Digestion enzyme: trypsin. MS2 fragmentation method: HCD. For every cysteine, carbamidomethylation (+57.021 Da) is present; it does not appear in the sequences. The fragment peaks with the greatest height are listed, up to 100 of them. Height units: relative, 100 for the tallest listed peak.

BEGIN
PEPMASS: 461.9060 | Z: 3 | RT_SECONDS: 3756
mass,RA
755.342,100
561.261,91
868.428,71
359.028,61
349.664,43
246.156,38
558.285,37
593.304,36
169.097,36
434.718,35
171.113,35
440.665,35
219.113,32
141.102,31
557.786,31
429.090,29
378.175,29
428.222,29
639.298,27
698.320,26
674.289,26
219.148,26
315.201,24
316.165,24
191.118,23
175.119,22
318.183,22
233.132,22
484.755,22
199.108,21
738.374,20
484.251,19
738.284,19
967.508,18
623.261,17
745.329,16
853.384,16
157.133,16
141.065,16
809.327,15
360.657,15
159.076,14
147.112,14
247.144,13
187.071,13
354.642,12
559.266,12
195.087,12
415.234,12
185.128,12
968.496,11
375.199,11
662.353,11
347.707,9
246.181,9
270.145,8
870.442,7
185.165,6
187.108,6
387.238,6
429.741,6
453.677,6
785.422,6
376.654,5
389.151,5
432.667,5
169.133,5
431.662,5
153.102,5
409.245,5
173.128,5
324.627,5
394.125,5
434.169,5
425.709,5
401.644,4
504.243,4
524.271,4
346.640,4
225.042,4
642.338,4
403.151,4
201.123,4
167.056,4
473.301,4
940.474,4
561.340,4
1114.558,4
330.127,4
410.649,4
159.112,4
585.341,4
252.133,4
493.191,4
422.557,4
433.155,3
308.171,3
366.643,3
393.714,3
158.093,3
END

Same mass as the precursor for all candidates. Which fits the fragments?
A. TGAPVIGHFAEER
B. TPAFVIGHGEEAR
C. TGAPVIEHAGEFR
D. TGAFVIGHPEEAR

B, namely TPAFVIGHGEEAR. b and y ions with a match: 3 for A, 17 for B, 2 for C and 5 for D.

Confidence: firm, 99%
Fragment ions:
| m/z | ion |
|---|---|
| 158.093 | y1-NH3 |
| 171.113 | a2 |
| 175.119 | y1 |
| 199.108 | b2 |
| 246.156 | y2 |
| 252.133 | b3-H2O |
| 270.145 | b3 |
| 308.171 | int. IGH |
| 316.165 | int. PAF |
| 318.183 | int. AFV |
| 330.127 | int. EEA |
| 349.664 | y6 2+ |
| 375.199 | y3 |
| 378.175 | y7 2+ |
| 415.234 | int. PAFV |
| 425.709 | y8-H2O 2+ |
| 428.222 | y12 3+ |
| 434.718 | y8 2+ |
| 484.251 | y9 2+ |
| 484.755 | y9 2+ isotope |
| 504.243 | y4 |
| 557.786 | y10 2+ |
| 558.285 | y10 2+ isotope |
| 561.261 | y5 |
| 585.341 | int. PAFVIG |
| 593.304 | y11 2+ |
| 698.320 | y6 |
| 755.342 | y7 |
| 868.428 | y8 |
| 1114.558 | y10 |